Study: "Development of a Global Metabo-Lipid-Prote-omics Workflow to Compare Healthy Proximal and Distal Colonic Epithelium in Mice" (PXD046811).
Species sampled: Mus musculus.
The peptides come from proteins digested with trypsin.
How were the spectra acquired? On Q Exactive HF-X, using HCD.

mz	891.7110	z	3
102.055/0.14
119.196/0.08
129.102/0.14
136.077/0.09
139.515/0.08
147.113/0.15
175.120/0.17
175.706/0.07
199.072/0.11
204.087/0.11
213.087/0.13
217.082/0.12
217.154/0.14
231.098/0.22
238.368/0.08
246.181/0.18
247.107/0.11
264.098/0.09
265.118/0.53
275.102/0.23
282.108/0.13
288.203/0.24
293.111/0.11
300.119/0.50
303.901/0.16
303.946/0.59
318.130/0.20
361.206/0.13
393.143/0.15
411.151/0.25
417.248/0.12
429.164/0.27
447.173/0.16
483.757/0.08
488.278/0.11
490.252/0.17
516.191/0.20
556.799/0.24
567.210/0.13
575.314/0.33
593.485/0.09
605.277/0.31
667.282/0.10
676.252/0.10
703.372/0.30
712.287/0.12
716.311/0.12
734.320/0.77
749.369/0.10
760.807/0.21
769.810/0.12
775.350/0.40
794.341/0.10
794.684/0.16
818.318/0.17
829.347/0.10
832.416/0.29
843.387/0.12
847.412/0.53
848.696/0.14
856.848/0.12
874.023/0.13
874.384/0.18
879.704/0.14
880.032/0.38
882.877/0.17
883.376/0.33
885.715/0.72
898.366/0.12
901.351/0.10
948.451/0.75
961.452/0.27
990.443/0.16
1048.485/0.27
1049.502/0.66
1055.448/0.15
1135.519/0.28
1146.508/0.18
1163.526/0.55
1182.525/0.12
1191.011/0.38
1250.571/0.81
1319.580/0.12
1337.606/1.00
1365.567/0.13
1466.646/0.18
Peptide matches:
  EYGSQEGKHEYDDSSEEQSAEIR [high, 99%]
Chemical formula: C109H161N31O48; Backbone bonds with an ion: 16 of 22; Source protein: Isoform 2 of RNA-binding protein 10 (Rbm10, Q99KG3-2); Protein positions: 47-69; Observed mass: 2672.111 Da; Residues whose order the peaks leave open: G3-E6, G7-H9, E10-Y11
Matched peaks: a(1) 102.055, Y immonium 136.077, y(1) 175.120, a(2) 265.118, b(2)-H2O 275.102, y(2) 288.203, b(2) 293.111, y(3) 417.248, y(4) 488.278, y(5) 575.314, b(6)-H2O 676.252, y(6) 703.372, b(12)++ 712.287, b(13)-H2O++ 760.807, b(13)++ 769.810, y(21)+++ 794.341, y(14)++ 829.347, y(7) 832.416, y(22)+++ 848.696, b(15)++ 856.848, prec-H2O+++ 885.715, y(8) 961.452, y(17)++ 990.443, y(9) 1048.485, y(10) 1135.519, y(21)++ 1191.011, y(11) 1250.571, y(12) 1365.567